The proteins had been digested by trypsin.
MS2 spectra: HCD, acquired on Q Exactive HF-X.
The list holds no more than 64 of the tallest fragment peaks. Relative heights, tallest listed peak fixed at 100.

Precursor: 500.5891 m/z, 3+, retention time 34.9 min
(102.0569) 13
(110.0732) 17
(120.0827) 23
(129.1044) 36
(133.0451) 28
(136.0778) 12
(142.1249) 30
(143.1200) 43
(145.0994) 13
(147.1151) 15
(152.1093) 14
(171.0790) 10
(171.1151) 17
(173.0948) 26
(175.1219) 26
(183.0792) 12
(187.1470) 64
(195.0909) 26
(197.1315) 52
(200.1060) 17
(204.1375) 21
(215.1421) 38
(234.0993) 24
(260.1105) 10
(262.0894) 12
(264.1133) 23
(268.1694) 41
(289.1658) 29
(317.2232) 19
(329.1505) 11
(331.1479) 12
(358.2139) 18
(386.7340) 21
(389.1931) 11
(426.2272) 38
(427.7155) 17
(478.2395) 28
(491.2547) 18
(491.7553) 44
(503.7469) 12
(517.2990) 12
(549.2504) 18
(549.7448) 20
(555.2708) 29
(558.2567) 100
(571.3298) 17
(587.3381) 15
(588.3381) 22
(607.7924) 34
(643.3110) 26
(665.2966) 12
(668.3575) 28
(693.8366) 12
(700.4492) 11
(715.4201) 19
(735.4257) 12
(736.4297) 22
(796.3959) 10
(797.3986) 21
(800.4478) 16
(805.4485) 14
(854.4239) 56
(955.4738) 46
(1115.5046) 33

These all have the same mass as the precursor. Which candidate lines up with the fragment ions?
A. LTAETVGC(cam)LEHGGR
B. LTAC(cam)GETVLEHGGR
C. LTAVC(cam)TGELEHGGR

LTAVC(cam)TGELEHGGR (C). Matches among the b and y ions: 9 for A, 9 for B and 16 for C.

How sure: 99%
Interpreted peaks: imm. E (102.0569), imm. H (110.0732), imm. C(cam) (133.0451), internal-AV-CO (143.1200), internal-TA-CO (145.0994), internal-AV (171.1151), internal-TA (173.0948), y1 (175.1219), a2 (187.1470), internal-HG (195.0909), b2-H2O (197.1315), b2 (215.1421), internal-VC(cam) (260.1105), internal-C(cam)T (262.0894), b3-H2O (268.1694), y3 (289.1658), internal-AVC(cam) (331.1479), y4 (426.2272), y8^2 (427.7155), y9^2 (478.2395), y10-H2O^2 (549.2504), y10-NH3^2 (549.7448), y5 (555.2708), y10^2 (558.2567), y11^2 (607.7924), y12^2 (643.3110), y6 (668.3575), y13^2 (693.8366), y7 (797.3986), y8 (854.4239), y9 (955.4738), y10 (1115.5046)